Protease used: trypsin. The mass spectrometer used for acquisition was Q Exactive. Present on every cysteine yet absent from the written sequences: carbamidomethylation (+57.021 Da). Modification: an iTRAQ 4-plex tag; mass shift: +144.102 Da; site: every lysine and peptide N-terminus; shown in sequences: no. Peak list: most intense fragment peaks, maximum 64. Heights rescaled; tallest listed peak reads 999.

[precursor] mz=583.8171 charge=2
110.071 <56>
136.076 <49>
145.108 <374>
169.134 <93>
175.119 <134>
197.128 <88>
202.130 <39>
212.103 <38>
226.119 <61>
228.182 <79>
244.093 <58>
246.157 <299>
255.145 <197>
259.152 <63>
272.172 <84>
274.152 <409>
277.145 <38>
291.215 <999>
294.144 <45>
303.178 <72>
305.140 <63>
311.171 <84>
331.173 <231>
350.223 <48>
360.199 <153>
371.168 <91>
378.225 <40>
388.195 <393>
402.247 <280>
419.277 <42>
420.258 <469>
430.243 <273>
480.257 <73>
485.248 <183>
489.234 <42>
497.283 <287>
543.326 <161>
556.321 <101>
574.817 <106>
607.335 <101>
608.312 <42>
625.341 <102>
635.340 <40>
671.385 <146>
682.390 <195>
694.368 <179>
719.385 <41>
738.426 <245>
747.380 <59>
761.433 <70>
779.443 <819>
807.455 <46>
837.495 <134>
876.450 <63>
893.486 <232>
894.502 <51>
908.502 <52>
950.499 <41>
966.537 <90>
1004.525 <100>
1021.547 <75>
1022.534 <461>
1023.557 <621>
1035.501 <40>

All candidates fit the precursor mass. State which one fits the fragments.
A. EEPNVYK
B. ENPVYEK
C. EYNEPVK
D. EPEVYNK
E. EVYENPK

B, that is, ENPVYEK. Ion types: b and y; matched: 3 for A, 9 for B, 3 for C, 3 for D and 3 for E.

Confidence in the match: strong
Ion assignments: 291.22 -> y1, 420.26 -> y2, 682.39 -> y4, 779.44 -> y5, 893.49 -> y6, 274.15 -> b1, 388.20 -> b2, 485.25 -> b3, 747.38 -> b5, 402.25 -> y2-H2O, 761.43 -> y5-H2O, 371.17 -> b2-NH3, 246.16 -> a1, 360.20 -> a2, 719.39 -> a5, 574.82 -> prec-H2O++, 169.13 -> int PV-CO, 197.13 -> int PV, 212.10 -> int NP, 311.17 -> int NPV, 489.23 -> int PVYE, 136.08 -> immonium Y, 145.11 -> cleaved tag